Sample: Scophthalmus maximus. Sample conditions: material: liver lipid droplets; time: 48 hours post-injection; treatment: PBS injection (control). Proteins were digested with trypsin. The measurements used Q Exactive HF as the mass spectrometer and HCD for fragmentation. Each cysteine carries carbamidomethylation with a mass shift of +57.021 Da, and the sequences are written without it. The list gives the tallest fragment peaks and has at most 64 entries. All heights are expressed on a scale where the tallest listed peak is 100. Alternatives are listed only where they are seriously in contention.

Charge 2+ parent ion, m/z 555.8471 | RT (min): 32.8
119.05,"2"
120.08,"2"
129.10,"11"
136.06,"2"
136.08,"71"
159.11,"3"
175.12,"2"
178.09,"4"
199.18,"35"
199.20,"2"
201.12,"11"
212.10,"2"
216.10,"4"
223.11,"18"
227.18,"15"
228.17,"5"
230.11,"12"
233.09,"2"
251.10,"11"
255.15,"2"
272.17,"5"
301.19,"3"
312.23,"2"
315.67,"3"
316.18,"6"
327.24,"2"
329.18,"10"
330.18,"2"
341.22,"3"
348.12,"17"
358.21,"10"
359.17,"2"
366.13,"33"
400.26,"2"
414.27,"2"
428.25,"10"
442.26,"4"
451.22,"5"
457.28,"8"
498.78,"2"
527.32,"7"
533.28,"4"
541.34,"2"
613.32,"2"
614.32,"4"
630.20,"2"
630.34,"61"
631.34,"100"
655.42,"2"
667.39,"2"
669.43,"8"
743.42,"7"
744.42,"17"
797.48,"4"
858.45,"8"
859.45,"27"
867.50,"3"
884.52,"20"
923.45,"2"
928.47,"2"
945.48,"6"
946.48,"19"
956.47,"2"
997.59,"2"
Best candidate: ILSGAIVVKPN
Probability correct: 0.99
Mods: none; Formula: C51H91N13O14; Monoisotopic mass: 1109.6808 Da; Precursor mass error: -1.1 ppm; Cleavages seen: 7 of 10; Neutral mass: 1109.680 Da; Cleavage: one end was not made by the enzyme; Residues the ladder does not order: G4-A5, I6-V7, P10-N11
Assignments: [(199.18, "a2"), (212.10, "y2-18"), (227.18, "b2"), (230.11, "y2"), (358.21, "y3"), (442.26, "b5"), (457.28, "y4"), (669.43, "y6"), (797.48, "y8"), (867.50, "y9-17"), (884.52, "y9"), (997.59, "y10")]